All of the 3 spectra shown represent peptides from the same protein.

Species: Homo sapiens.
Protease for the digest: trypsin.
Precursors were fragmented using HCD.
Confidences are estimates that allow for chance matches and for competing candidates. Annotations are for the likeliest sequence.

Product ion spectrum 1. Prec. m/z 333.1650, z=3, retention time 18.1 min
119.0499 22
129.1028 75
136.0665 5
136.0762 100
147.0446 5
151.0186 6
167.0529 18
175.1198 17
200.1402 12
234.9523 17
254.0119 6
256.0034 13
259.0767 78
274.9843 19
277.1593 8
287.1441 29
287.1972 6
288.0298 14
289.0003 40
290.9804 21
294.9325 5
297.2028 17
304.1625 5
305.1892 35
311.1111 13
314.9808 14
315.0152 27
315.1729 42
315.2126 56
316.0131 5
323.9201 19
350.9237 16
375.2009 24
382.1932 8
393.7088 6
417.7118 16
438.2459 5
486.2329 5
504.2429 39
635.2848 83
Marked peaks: 175.1198 [y1], 304.1625 [y2], 375.2009 [y3], 504.2429 [y4], 635.2848 [y5], 382.1932 [y6(2+)], 417.7118 [y7(2+)], 486.2329 [y4-H2O], 136.0762 [Imm-Y]
Ranking:
1. YAKMEAER | 99%

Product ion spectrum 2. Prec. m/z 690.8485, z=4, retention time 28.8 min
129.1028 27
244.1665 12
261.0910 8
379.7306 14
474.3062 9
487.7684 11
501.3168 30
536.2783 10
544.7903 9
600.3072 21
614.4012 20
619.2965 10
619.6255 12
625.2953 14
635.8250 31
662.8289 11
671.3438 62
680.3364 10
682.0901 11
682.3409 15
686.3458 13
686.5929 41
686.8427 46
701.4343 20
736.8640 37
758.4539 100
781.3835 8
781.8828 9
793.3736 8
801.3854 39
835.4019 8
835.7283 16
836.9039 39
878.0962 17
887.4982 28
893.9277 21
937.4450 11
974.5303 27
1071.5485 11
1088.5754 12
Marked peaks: 244.1665 [y2], 501.3168 [y4], 614.4012 [y5], 701.4343 [y6], 758.4539 [y7], 379.7306 [y7(2+)], 887.4982 [y8], 974.5303 [y9], 487.7684 [y9(2+)], 1088.5754 [y10], 544.7903 [y10(2+)], 781.3835 [y15(2+)], 835.4019 [y23(3+)], 878.0962 [y24(3+)], 129.1028 [b2(2+)], 1071.5485 [b9], 536.2783 [b9(2+)], 600.3072 [b10(2+)], 635.8250 [b11(2+)], 671.3438 [b12(2+)], 736.8640 [b13(2+)], 801.3854 [b14(2+)], 836.9039 [b15(2+)], 893.9277 [b16(2+)], 937.4450 [b17(2+)], 625.2953 [b17(3+)], 662.8289 [b12-NH3(2+)], 686.3458 [p-H2O(4+)], 686.5929 [p-NH3(4+)], 261.0910 [int ME], 686.8427 [p-NH3(4+) isotope], 781.8828 [y15(2+) isotope]
Ranking:
1. KKEEREAEAQAAMEANSEGSLTRPK | 99%

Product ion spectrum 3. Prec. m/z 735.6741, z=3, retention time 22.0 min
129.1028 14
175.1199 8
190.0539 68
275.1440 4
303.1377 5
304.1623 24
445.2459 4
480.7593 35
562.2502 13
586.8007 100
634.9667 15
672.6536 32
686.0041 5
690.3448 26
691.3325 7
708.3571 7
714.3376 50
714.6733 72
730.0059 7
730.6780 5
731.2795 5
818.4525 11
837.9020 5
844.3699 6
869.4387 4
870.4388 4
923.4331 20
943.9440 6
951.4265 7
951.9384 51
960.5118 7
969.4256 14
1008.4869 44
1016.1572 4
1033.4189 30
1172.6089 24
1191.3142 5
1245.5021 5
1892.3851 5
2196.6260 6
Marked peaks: 175.1199 [y1], 304.1623 [y2], 562.2502 [y4], 690.3448 [y5], 818.4525 [y6], 445.2459 [y7(2+)], 960.5118 [y8], 480.7593 [y8(2+)], 1172.6089 [y10], 586.8007 [y10(2+)], 708.3571 [y12(2+)], 923.4331 [y16(2+)], 951.9384 [y17(2+)], 634.9667 [y17(3+)], 1008.4869 [y18(2+)], 672.6536 [y18(3+)], 190.0539 [b1], 303.1377 [b2], 1033.4189 [b9], 1245.5021 [b11], 951.4265 [b17(2+)], 969.4256 [b9-CH4SO], 275.1440 [a2], 714.3376 [p-CH4SO(3+)], 730.0059 [p-NH3(3+)], 714.6733 [p-CH4SO(3+) isotope]
Ranking:
1. (+42.01)-M(+15.99)LGGDEEKDPDAAKKEEER | 99%

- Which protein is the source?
  Complexin-1 (CPLX1, O14810).

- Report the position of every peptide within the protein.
  MLGGDEEKDPDAAKKEEER (19-37), YAKMEAER (52-59), KKEEREAEAQAAMEANSEGSLTRPK (74-98).

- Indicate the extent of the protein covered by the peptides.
  52 of 134 residues; coverage 39%.